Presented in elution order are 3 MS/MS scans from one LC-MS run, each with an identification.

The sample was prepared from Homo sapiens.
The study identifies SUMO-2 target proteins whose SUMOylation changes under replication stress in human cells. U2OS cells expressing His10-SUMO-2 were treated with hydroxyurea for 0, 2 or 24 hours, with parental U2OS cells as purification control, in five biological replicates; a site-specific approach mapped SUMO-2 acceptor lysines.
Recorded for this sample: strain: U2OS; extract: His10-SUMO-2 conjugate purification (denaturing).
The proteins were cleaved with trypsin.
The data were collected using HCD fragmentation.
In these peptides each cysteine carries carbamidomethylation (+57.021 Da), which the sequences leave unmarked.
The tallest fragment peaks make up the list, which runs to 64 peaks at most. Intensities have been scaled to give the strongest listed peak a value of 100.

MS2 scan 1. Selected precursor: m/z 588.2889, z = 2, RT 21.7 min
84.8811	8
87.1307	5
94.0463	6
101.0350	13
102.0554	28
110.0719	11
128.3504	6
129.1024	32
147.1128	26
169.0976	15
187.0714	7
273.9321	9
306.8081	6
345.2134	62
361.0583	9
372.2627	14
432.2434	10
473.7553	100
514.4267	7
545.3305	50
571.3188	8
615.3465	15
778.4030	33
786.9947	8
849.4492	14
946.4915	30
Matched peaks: [(147.11, "y1"), (372.26, "y3"), (615.35, "y5"), (778.40, "y6"), (849.45, "y7"), (946.49, "y8"), (473.76, "y8^2"), (101.04, "b1"), (129.10, "y1-18"), (169.10, "internal-PA"), (102.06, "immonium E")]
Possible peptides:
- (carb)-GEPAYENPKK 0.99
Modifications: carbamylation on the N-terminus
Bond coverage: 7 of 9
Protein: Autism susceptibility gene 2 protein (AUTS2, Q8WXX7)
Taxon: Homo sapiens

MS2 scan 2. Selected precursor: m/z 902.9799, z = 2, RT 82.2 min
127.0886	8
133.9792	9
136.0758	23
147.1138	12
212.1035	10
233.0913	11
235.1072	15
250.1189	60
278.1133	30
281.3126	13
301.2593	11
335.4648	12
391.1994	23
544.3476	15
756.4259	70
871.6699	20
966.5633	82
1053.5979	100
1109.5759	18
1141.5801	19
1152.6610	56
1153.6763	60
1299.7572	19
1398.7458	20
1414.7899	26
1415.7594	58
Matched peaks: [(147.11, "y1"), (544.35, "y5"), (756.43, "y7"), (966.56, "y9"), (1053.60, "y10"), (1152.66, "y11"), (278.11, "b2"), (391.20, "b3"), (250.12, "a2"), (136.08, "immonium Y")]
Possible peptides:
- NYLN(deam)FVSPLPDIVGQK 0.95
Modifications: deamidation on N4
Bond coverage: 8 of 15
Protein: Zinc finger protein 281 (ZNF281, Q9Y2X9)
Taxon: Homo sapiens

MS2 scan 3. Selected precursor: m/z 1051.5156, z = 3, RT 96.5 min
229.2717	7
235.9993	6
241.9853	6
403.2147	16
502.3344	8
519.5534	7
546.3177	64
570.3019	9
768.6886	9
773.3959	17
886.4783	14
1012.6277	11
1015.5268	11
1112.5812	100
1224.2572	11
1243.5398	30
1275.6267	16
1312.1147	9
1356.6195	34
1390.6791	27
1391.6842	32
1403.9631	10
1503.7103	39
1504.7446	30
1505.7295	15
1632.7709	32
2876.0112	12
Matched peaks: [(403.21, "y3"), (773.40, "y7"), (886.48, "y8"), (1015.53, "y9"), (1112.58, "y10"), (1275.63, "y11"), (1390.68, "y12"), (1243.54, "b11-17"), (1356.62, "b12-17"), (1503.71, "b13-17"), (1391.68, "y12+i")]
Possible peptides:
- QRDSEMGQQSLLFQIDYPEIAEGIMPR isolated at M+1 0.90
Modifications: none
Bond coverage: 7 of 26
Protein: Splicing factor 3A subunit 2 (SF3A2, Q15428)
Taxon: Homo sapiens